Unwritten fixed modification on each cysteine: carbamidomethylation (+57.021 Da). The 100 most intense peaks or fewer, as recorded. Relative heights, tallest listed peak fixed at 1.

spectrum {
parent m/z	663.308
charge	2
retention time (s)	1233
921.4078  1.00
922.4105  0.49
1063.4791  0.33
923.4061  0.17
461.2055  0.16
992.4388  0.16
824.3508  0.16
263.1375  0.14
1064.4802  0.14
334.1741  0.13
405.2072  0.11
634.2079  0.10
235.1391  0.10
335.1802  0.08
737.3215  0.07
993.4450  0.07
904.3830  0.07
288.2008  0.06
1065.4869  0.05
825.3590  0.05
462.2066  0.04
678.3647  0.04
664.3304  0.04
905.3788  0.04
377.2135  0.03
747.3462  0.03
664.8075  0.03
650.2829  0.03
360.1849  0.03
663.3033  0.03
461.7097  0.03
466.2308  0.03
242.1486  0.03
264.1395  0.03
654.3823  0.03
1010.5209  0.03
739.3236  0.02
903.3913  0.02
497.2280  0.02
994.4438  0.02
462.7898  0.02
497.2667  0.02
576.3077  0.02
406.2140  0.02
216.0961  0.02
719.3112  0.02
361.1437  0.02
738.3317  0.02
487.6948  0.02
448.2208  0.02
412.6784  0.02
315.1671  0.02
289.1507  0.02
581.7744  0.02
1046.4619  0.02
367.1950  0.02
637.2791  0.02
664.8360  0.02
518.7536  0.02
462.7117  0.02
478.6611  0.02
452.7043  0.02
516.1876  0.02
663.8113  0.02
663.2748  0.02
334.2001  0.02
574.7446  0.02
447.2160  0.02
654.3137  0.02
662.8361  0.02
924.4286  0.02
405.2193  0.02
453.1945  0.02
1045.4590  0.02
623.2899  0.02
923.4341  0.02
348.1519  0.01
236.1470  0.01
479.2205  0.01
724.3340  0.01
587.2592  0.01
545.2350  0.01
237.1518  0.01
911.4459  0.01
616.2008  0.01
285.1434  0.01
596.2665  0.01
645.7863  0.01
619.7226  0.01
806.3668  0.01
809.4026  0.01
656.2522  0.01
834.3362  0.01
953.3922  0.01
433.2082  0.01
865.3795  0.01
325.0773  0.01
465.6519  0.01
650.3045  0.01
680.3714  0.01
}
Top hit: YVAAPSSSCDLR (prob. 99%)
Modified residues: only the fixed ones; Calculated mass: 1324.6082 Da; Organism: Homo sapiens; Residues whose order the peaks leave open: S8-D10, L11-R12
Fragment assignments:
235.1391: a2+
242.1486: int(VAA)
263.1375: b2+
264.1395: b2+ 13C
288.2008: y2+
334.1741: b3+
377.2135: a4+
405.2072: b4+
406.2140: b4+ 13C
412.6784: y7++
461.2055: y8++
461.7097: y8++ 13C
581.7744: y11++
634.2079: int(PSSSCD)
650.2829: y5+
663.3033: prec++
719.3112: y6-H2O+
737.3215: y6+
738.3317: y6+ 13C
824.3508: y7+
825.3590: y7+ 13C
903.3913: y8-H2O+
904.3830: y8-NH3+
905.3788: y8-NH3+ 13C
921.4078: y8+
922.4105: y8+ 13C
923.4061: y8+ 13C2
992.4388: y9+
993.4450: y9+ 13C
994.4438: y9+ 13C2
1045.4590: y10-H2O+
1046.4619: y10-NH3+
1063.4791: y10+
1064.4802: y10+ 13C
1065.4869: y10+ 13C2

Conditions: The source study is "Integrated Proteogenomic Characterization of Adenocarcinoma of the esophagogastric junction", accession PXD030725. The sample analysed here came from Homo sapiens. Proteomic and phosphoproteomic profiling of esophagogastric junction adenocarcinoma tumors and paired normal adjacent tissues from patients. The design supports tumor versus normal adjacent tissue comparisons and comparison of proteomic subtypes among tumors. Tissue ground under liquid nitrogen, lysed, TCA precipitated, trypsin digested; phosphopeptides enriched by IMAC; nanoElute reversed-phase gradient, timsTOF Pro in PASEF mode. Sample conditions: material: esophagogastric junction tissue. The peptides come from proteins digested with trypsin.